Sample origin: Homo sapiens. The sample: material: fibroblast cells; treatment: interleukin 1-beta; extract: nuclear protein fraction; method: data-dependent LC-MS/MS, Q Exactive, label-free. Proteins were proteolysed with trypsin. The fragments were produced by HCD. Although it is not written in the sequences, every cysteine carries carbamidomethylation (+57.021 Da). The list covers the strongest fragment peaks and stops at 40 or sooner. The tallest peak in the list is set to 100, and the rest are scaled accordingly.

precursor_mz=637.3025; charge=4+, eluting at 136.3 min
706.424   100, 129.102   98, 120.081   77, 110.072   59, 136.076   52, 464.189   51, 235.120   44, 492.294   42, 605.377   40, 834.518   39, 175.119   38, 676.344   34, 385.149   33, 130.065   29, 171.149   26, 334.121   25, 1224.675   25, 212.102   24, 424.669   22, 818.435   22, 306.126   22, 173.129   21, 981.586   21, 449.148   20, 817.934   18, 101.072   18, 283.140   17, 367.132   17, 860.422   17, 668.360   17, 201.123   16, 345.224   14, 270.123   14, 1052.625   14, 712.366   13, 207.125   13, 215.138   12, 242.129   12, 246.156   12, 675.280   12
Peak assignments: y1 +R (175.119), y2 +A (246.156), y3 +V (345.224), y4 +F (492.294), y5 +L (605.377), y6 +T (706.424), y7 +K (834.518), y8 +F (981.586), y9 +A (1052.625), y11 +GD (1224.675), y15++ (817.934), b2 +M(+15.99)W (334.121), b3 +D (449.148), y12-NH3++ (668.360), b2-CH4SO (270.123), b3-CH4SO (385.149), a2 (306.126), int PH-CO (207.125), int PN (212.102), int TL (215.138), int PH (235.120), int PNA (283.140), int DPHN (464.189), int PHNDPN (675.280), Imm-Q (101.072), Imm-H (110.072), Imm-F (120.081), y15++ 13C (818.435)
Rank 1: M(+15.99)WDPHNDPNAQGDAFKTLFVAR (firm)
Modifications: oxidation on M1; Chemical formula: C113H164N32O34S; Calculated mass: 2545.1808 Da; Share of listed intensity explained: 70%; Bonds covered: 13 of 21; Protein: U1 small nuclear ribonucleoprotein 70 kDa (SNRNP70, P08621); Residues whose order the peaks leave open: M1-W2, P4-D7, P8-Q11, G12-D13